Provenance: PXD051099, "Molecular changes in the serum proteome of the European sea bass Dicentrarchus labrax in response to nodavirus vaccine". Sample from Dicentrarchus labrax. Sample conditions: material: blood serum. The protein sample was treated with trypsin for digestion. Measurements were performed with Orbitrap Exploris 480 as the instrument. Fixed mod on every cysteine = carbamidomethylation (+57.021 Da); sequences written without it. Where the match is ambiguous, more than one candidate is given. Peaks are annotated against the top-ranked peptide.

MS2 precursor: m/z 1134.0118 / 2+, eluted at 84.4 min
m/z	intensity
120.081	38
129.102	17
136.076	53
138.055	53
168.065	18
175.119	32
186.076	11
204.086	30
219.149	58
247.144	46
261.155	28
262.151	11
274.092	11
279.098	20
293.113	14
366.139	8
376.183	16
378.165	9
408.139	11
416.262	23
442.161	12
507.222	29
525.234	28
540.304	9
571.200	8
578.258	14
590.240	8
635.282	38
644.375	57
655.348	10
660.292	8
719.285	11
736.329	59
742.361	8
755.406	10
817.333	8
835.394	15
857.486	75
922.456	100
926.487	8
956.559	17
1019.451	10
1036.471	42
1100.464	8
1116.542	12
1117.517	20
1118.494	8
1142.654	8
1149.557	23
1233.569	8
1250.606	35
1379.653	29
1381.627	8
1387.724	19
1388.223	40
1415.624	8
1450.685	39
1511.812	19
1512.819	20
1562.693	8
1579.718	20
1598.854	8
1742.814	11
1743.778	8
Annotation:
* 261.155 = y2 +NK
* 376.183 = y3 +D
* 507.222 = y4 +M
* 578.258 = y5 +A
* 635.282 = y6 +G
* 736.329 = y7 +T
* 835.394 = y8 +V
* 1036.471 = y10 +NS
* 1149.557 = y11 +L
* 1250.606 = y12 +T
* 1379.653 = y13 +E
* 1450.685 = y14 +A
* 1579.718 = y15 +E
* 247.144 = b2 +FV
* 525.234 = b4 +YD
* 817.333 = b6 +YE
* 129.102 = y1-H2O
* 1019.451 = y10-NH3
* 1233.569 = y12-NH3
* 1562.693 = y15-NH3
* 1100.464 = b9-H2O
* 1743.778 = b16-NH3
* 219.149 = a2
* 279.098 = internal-YD
* 293.113 = internal-YE
* 378.165 = internal-VYD
* 408.139 = internal-DYE
* 442.161 = internal-YDY
* 571.200 = internal-YDYE
* 120.081 = imm F
* 136.076 = imm Y
Putative IDs: {"FVYDYEAETLNSVTGAMDNK": "secure, 99%"}
PTMs: none
Formula: C99H147N23O36S
Precursor error: -0.4 ppm
Matched intensity: 52%
Cleavages seen: 15 of 19
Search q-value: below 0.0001
Organism: Dicentrarchus labrax
Residues whose order the peaks leave open: F1-V2, Y3-D4, N11-S12, N19-K20